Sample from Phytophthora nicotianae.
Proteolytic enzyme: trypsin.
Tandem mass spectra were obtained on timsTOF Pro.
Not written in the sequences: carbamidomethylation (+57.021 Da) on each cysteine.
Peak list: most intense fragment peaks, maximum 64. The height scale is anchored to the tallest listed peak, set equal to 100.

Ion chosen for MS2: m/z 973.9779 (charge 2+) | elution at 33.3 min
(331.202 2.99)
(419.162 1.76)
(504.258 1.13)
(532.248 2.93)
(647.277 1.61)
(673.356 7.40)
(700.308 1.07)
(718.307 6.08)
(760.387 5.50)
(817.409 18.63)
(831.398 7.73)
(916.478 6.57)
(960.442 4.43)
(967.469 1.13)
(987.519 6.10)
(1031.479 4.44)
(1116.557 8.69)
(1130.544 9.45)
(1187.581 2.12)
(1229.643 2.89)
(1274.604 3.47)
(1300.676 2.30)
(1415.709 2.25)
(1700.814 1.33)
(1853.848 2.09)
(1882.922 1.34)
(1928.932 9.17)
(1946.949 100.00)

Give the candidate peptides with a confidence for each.
* GM(ox)DVLDAIEAVGSPSGTPSK (confidence 99%)

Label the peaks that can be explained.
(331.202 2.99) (y3)
(419.162 1.76) (b4)
(504.258 1.13) (?)
(532.248 2.93) (b5)
(647.277 1.61) (b6)
(673.356 7.40) (y7)
(700.308 1.07) (b7-H2O)
(718.307 6.08) (b7)
(760.387 5.50) (y8)
(817.409 18.63) (y9)
(831.398 7.73) (b8)
(916.478 6.57) (y10)
(960.442 4.43) (b9)
(967.469 1.13) (?)
(987.519 6.10) (y11)
(1031.479 4.44) (b10)
(1116.557 8.69) (y12)
(1130.544 9.45) (b11)
(1187.581 2.12) (b12)
(1229.643 2.89) (y13)
(1274.604 3.47) (b13)
(1300.676 2.30) (y14)
(1415.709 2.25) (y15)
(1700.814 1.33) (?)
(1853.848 2.09) (?)
(1882.922 1.34) (?)
(1928.932 9.17) (?)
(1946.949 100.00) (precursor)

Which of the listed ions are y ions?
y3, y7, y8, y9, y10, y11, y12, y13, y14 and y15.

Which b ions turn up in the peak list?
b4, b5, b6, b7, b8, b9, b10, b11, b12 and b13.

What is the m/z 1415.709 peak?
m/z 1415.709 corresponds to y15, i.e. the last 15 residues (DAIEAVGSPSGTPSK), charge 1+.

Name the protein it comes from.
Peptidyl-prolyl cis-trans isomerase (CyPB, D7F1I0), residues 168 to 187.